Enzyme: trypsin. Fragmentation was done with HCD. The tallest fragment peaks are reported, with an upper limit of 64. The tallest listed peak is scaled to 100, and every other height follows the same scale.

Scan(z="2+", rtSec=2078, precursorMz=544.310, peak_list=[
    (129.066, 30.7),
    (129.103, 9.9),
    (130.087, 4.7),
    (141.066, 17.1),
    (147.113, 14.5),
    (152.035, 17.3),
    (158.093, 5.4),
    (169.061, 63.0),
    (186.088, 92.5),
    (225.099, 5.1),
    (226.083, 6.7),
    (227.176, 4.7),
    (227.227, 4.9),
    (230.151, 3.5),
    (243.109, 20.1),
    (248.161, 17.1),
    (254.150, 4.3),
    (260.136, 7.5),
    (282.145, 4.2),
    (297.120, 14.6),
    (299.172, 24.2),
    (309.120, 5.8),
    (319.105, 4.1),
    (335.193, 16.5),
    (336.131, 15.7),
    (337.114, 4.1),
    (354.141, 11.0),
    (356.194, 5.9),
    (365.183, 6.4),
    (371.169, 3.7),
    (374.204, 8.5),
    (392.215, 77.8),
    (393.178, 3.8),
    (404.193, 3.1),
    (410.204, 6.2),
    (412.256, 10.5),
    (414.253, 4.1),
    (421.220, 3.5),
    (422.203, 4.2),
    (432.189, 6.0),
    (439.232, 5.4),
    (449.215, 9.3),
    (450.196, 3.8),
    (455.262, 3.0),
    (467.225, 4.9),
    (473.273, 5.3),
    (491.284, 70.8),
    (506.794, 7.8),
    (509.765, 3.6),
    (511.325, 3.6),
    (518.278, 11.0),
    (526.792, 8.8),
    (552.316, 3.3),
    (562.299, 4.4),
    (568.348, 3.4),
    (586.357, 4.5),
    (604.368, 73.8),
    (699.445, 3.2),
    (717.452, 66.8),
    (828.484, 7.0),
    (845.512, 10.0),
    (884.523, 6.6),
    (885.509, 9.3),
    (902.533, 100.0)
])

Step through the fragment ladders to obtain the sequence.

Precursor record: m/z 544.310 | charge 2+ | neutral mass 1086.605 Da.

Stepping through the y ions from the C-terminus, beginning from water plus a proton (19.018):
y1 147.113: +128.095 = K
y2 248.161: +101.048 = T
y3 335.193: +87.032 = S
y4 392.215: +57.022 = G
y5 491.284: +99.069 = V
y6 604.368: +113.084 = L/I
y7 717.452: +113.084 = L/I
y8 845.512: +128.060 = Q
y9 902.533: +57.021 = G
Subtract the last y ion from the whole peptide (MH+): 185.08 = a gap consistent with A + N, or G + Q

Take a proton (1.007) as the start and read the b series from the N-terminus:
b2 186.088: +185.081 = a gap consistent with A + N, or G + Q
b3 243.109: +57.021 = G
b4 371.169: +128.060 = Q

Partial sequence: <gap 185.081>GQLLVGSTK. Read L as L or I.

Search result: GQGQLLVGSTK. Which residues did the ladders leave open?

GQ accounts for the 185.081 gap (calc. 185.080).
The peptide's calculated mass is 1086.603 Da.

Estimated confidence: very strong
Peak labels: y1-18 129.103 | y1-17 130.087 | y1 147.113 | a2 158.093 | b2-17 169.061 | b2 186.088 | b3-18 225.099 | b3-17 226.083 | internal LL 227.176 | y2-18 230.151 | b3 243.109 | y2 248.161 | internal GQL 299.172 | y3 335.193 | b4-17 354.141 | b4 371.169 | y4-18 374.204 | y4 392.215 | internal GQLL 412.256 | y8-18(2+) 414.253 | b5-17 467.225 | y5-18 473.273 | y5 491.284 | y10-18(2+) 506.794 | y6-18 586.357 | y6 604.368 | y7-18 699.445 | y7 717.452 | y8-17 828.484 | y8 845.512 | y9-18 884.523 | y9-17 885.509 | y9 902.533